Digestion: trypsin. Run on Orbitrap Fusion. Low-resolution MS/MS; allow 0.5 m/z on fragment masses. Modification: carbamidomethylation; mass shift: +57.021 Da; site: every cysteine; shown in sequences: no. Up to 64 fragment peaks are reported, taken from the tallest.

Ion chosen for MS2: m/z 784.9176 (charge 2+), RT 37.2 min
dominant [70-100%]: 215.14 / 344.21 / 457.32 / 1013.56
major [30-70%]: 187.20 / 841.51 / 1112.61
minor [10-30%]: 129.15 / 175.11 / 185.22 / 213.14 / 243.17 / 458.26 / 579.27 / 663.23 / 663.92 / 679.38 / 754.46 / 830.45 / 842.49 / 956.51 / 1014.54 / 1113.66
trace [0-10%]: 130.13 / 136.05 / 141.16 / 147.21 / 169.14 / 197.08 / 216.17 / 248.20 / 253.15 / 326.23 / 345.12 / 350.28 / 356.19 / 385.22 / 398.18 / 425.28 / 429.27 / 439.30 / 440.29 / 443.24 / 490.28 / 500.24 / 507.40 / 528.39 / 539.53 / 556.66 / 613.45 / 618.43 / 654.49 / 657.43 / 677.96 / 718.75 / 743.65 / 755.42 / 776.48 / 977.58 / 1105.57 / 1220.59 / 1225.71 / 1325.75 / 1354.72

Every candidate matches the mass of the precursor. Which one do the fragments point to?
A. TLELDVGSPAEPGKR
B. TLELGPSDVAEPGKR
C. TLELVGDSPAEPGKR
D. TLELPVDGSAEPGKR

Choice C (TLELVGDSPAEPGKR). Looking at matched b and y ions, we get 13 for A, 12 for B, 16 for C and 12 for D.

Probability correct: 0.99
Interpreted peaks:
175.11,y1+
657.43,y6+
754.46,y7+
841.51,y8+
956.51,y9+
1013.56,y10+
507.40,y10++
1112.61,y11+
1225.71,y12+
1354.72,y13+
677.96,y13++
215.14,b2+
344.21,b3+
613.45,b6+
197.08,b2-H2O+
326.23,b3-H2O+
187.20,a2+
429.27,a4+
528.39,a5+
457.32,y4+ or b4+
755.42,y7+ iso1
842.49,y8+ iso1
1014.54,y10+ iso1
1113.66,y11+ iso1